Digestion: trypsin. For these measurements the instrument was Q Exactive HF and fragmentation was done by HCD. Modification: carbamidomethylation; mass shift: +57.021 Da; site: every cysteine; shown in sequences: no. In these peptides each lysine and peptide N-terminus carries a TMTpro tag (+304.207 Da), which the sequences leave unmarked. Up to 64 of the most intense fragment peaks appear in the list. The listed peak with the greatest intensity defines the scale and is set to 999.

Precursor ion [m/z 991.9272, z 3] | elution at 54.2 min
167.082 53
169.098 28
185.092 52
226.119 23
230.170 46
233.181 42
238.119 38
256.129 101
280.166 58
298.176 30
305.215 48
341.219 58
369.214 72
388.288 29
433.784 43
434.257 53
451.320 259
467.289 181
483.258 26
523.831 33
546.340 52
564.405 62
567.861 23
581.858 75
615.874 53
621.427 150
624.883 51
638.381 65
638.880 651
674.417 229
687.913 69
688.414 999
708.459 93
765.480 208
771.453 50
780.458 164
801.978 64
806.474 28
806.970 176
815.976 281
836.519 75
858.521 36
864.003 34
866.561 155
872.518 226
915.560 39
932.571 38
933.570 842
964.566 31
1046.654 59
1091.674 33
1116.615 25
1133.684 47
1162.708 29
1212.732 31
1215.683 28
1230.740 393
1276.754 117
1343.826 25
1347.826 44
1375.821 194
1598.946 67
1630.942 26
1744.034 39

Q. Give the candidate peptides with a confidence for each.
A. EKPQANVPSALPSLPAGSGLK, confident

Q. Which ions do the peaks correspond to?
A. internal PS-18 167.08, internal PA 169.10, internal PS 185.09, internal PQ 226.12, internal PSA-18 238.12, internal PSA 256.13, internal LPS-18 280.17, internal LPS 298.18, tag ion 305.22, internal PSAL 369.21, b2(2+) 433.78, b1 434.26, y1 451.32, y7(2+) 467.29, internal PAGSGL 483.26, y8(2+) 523.83, b4(2+) 546.34, y2 564.41, b5(2+) 581.86, y10(2+) 615.87, y3 621.43, b6(2+) 638.88, b7(2+) 688.41, y4 708.46, y5 765.48, b9-18(2+) 771.45, b9(2+) 780.46, b10-18(2+) 806.97, b10(2+) 815.98, y6 836.52, b11-17(2+) 864.00, b2 866.56, b11(2+) 872.52, y7-18 915.56, y7 933.57, b13(2+) 964.57, y8 1046.65, b4 1091.67, y9 1133.68, b5 1162.71, y10-18 1212.73, y10 1230.74, b6 1276.75, y11 1343.83, a7 1347.83, b7 1375.82, y14 1598.95, b10 1630.94, b11 1744.03

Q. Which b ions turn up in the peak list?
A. b1, b2, b4, b5, b6, b7, b9, b10, b11 and b13.

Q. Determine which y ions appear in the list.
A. y1, y2, y3, y4, y5, y6, y7, y8, y9, y10, y11 and y14.